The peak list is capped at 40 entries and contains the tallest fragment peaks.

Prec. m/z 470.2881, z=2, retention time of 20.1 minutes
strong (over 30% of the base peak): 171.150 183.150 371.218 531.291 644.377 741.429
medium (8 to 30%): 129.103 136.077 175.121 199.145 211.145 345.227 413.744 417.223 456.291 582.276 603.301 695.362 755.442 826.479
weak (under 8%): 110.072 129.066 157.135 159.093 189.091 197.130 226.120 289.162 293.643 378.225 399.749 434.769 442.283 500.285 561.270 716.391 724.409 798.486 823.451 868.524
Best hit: VVPLGEIGR
Assignment confidence: 99%
PTMs: none
Chemical formula: C42H74N12O12
Calculated monoisotopic mass: 938.5549 Da
Backbone bonds with an ion: 5 of 8
Matched peaks:
ion	m/z
a2+	171.15
y1+	175.12
internal-PL-CO	183.15
internal-VP	197.13
b2+	199.15
internal-PL	211.15
y3+	345.23
y7++	371.22
y5+	531.29
y6+	644.38
y7-NH3+	724.41
y7+	741.43

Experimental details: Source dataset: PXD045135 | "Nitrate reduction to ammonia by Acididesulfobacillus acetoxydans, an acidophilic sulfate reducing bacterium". Origin (species): Acididesulfobacillus acetoxydans. Acididesulfobacillus acetoxydans, an acidophilic sulfate reducer, was grown with nitrate or sulfate as electron acceptor to find enzymes of dissimilatory nitrate reduction to ammonium. Comparative proteomics of four biological replicates per condition was performed. Recorded for this sample: strain: DSM 29876; material: cells; medium: anoxic basal medium with glycerol and yeast extract; time: mid-exponential phase; treatment: nitrate as electron acceptor (20 mM nitrate). The peptides come from proteins digested with trypsin. MS instrument: Orbitrap Exploris 480 | fragmentation: HCD.